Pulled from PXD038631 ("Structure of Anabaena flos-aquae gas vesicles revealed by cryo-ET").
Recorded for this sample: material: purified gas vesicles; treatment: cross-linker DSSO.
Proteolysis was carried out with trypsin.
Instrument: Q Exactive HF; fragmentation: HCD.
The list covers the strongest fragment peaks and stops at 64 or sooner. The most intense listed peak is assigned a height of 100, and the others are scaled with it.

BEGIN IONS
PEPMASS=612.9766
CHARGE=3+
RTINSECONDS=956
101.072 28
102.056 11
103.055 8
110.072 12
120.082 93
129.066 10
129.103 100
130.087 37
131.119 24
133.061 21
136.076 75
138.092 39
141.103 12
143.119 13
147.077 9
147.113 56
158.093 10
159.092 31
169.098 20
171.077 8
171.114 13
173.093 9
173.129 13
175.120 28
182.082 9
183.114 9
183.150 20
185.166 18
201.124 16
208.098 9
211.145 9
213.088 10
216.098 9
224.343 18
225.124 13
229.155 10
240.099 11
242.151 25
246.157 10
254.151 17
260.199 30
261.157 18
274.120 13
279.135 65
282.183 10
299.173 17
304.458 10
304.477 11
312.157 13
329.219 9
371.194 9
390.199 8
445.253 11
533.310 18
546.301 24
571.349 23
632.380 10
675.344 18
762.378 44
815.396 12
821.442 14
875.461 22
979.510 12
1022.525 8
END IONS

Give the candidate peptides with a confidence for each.
LQETSQQFLSETAQAR (0.99)

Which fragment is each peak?
101.072 -> immonium Q, 102.056 -> immonium E, 120.082 -> immonium F, 158.093 -> y1-NH3, 175.120 -> y1, 225.124 -> b2-NH3, 242.151 -> b2, 246.157 -> y2, 371.194 -> b3, 445.253 -> y4, 546.301 -> y5, 675.344 -> y6, 762.378 -> y7, 815.396 -> b7, 875.461 -> y8, 1022.525 -> y9

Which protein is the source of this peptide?
Gas vesicle protein GvpC (gvpC, A0ACC7S114), residues 55 to 70.

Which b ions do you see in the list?
b2, b3 and b7.

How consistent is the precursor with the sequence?
Error +3.6 ppm vs. calculated m/z 612.9744.